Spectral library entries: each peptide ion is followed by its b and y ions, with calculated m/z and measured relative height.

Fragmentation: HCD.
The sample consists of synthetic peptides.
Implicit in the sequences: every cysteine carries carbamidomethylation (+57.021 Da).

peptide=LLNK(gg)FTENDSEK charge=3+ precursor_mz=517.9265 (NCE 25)
147.113 5 y1
227.175 37 b2
276.155 3 y2
292.182 4 b4 2+
296.632 2 y5 2+
341.218 5 b3
361.154 1 y6 2+
363.187 10 y3
365.716 2 b5 2+
411.677 10 y7 2+
416.240 7 b6 2+
478.214 10 y4
480.761 1 b7 2+
485.212 5 y8 2+
583.356 9 b4
592.257 38 y5
606.281 25 y9 2+
663.302 100 y10 2+
719.844 36 y11 2+
721.300 43 y6
730.425 8 b5
822.348 46 y7
831.472 3 b6
969.416 23 y8

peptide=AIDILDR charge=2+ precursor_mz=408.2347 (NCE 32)
175.119 32 y1
185.128 16 b2
290.146 5 y2
300.155 8 b3
403.230 17 y3
516.314 33 y4
631.341 100 y5
744.425 3 y6

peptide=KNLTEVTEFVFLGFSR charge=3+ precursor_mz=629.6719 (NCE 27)
175.119 3 y1
262.151 4 y2
290.166 2 y5 2+
363.700 5 y6 2+
393.721 2 b7 2+
409.219 13 y3
413.235 1 y7 2+
457.277 2 b4
458.243 6 b8 2+
466.241 100 y4
531.777 13 b9 2+
579.325 41 y5
581.311 10 b10 2+
586.320 5 b5
654.845 4 b11 2+
685.388 10 b6
726.393 71 y6
786.436 5 b7
825.462 18 y7
915.478 28 b8
972.530 8 y8
1062.547 30 b9
1101.573 2 y9
1161.615 20 b10
1308.683 8 b11

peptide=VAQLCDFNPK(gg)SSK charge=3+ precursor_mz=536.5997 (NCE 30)
147.113 5 y1
171.113 26 b2
234.145 7 y2
299.171 25 b3
321.177 19 y3
330.687 34 y5 2+
387.709 3 y6 2+
412.255 8 b4
461.243 2 y7 2+
518.757 2 y8 2+
563.315 8 y4
572.286 3 b5
598.772 14 y9 2+
655.314 15 y10 2+
660.367 100 y5
687.313 14 b6
719.343 7 y11 2+
754.862 8 y12 2+
774.410 26 y6
834.381 5 b7
921.479 13 y7
948.424 2 b8
1036.506 19 y8
1196.536 14 y9
1309.620 5 y10

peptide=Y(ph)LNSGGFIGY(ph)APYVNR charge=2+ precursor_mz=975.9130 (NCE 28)
175.119 8 y1
289.162 18 y2
357.121 9 b2
388.230 8 y3
558.196 3 b4
648.346 49 y5
672.239 3 b6
719.383 27 y6
819.307 11 b7
932.391 5 b8
962.413 11 y7
1019.435 100 y8
1132.519 38 y9
1279.587 18 y10
1336.609 14 y11
1393.630 21 y12
1480.662 14 y13

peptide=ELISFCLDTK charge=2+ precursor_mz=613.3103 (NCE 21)
147.113 3 y1
243.134 43 b2
248.160 9 y2
356.218 12 b3
363.187 10 y3
392.189 1 y6 2+
435.705 9 y7 2+
443.250 3 b4
476.271 6 y4
492.247 27 y8 2+
548.789 2 y9 2+
636.302 32 y5
783.371 31 y6
870.403 100 y7
978.460 2 b8
983.487 40 y8

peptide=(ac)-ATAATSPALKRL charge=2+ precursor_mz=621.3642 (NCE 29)
215.103 37 b2
286.140 97 b3
288.203 10 y2
349.240 15 y6 2+
357.177 57 b4
392.756 9 y7 2+
416.298 9 y3
443.279 14 y8 2+
458.225 16 b5
478.798 23 y9 2+
514.317 23 y10 2+
529.382 5 y4
545.257 1 b6
555.817 13 b11 2+
564.840 42 y11 2+
600.419 5 y5
697.472 100 y6
784.504 65 y7
885.552 100 y8
956.589 64 y9
1027.626 17 y10
1128.674 1 y11

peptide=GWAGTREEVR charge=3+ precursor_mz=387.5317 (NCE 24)
175.119 2 y1
244.108 13 b2
274.187 6 y2
423.725 17 y7 2+
459.244 100 y8 2+

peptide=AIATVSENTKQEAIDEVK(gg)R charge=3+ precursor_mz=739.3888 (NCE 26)
175.119 5 y1
185.128 38 b2
256.166 15 b3
357.213 14 b4
380.701 2 y5 2+
417.257 6 y2
437.243 4 y6 2+
456.282 5 b5
472.762 3 y7 2+
516.325 7 y3
537.283 1 y8 2+
543.314 2 b6
572.304 3 b11 2+
636.825 9 b12 2+
645.368 14 y4
665.360 3 y10 2+
672.344 15 b13 2+
715.884 3 y11 2+
728.886 1 b14 2+
760.395 40 y5
772.905 10 y12 2+
786.399 2 b8
837.426 14 y13 2+
873.479 22 y6
880.942 84 y14 2+
887.447 1 b9
930.477 39 y15 2+
944.516 14 y7
981.000 46 y16 2+
1015.542 2 b10
1016.519 100 y17 2+
1073.559 7 y8
1143.600 2 b11
1201.617 6 y9
1272.643 3 b12
1329.712 1 y10
1343.680 3 b13

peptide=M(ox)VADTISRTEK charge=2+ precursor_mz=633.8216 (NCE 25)
147.113 14 y1
247.111 71 b2
318.148 43 b3
433.175 29 b4
510.770 29 y9 2+
620.336 29 y5
733.420 29 y6
834.468 43 y7
949.495 57 y8
1020.532 100 y9
1120.530 14 b10

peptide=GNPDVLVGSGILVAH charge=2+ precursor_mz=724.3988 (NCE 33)
156.077 54 y1
172.072 20 b2
227.114 65 y2
269.124 1 b3
326.182 38 y3
384.151 23 b4
439.266 29 y4
483.220 31 b5
552.350 6 y5
596.304 23 b6
609.372 16 y6
638.867 11 y13 2+
695.372 7 b7
696.404 16 y7
752.394 1 b8
753.425 100 y8
852.494 62 y9
965.578 47 y10
1064.646 11 y11
1179.673 7 y12
1276.726 4 y13